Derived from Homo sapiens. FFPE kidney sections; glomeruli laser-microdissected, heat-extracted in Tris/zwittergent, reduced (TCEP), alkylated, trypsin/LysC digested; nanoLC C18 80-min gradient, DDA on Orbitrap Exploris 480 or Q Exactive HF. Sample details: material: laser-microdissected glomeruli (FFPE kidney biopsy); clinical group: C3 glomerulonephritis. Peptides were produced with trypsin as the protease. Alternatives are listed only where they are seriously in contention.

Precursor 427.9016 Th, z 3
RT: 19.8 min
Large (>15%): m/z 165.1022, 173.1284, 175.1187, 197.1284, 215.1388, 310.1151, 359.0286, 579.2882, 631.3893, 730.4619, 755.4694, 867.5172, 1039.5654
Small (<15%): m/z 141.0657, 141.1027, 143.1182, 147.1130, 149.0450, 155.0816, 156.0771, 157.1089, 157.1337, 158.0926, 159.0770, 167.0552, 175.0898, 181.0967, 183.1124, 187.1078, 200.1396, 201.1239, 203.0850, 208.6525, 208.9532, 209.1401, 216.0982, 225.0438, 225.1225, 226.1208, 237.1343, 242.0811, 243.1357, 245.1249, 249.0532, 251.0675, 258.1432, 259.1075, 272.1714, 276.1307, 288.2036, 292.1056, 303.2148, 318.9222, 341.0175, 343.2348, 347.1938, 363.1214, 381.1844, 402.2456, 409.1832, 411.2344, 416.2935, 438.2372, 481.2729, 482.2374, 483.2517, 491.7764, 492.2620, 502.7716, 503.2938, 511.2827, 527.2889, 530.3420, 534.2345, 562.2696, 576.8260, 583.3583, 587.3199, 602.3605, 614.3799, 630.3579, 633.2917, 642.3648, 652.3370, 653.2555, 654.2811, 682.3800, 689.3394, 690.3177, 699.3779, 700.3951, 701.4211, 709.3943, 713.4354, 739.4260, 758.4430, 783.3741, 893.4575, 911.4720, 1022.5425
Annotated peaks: 147.1130 y1; 303.2148 y2; 208.6525 y3++; 530.3420 y4; 631.3893 y5; 730.4619 y6; 867.5172 y7; 491.7764 y8++; 1039.5654 y9; 347.1938 y9+++; 576.8260 y10++; 243.1357 b2; 200.1396 y3-NH3++; 713.4354 y6-NH3; 1022.5425 y9-NH3; 511.2827 y9-H2O++; 225.1225 b2-H2O; 534.2345 b5-H2O; 215.1388 a2; 310.1151 internal GDH; 409.1832 internal GDHV
Best match: ELGDHVTNLRK
P(correct): 99%
PTMs: none | Formula: C54H92N18O18 | Calculated monoisotopic mass: 1280.6837 Da | Mass error: -0.6 ppm | Intensity explained: 30% | Taxon: Homo sapiens | Observed mass: 1280.683 Da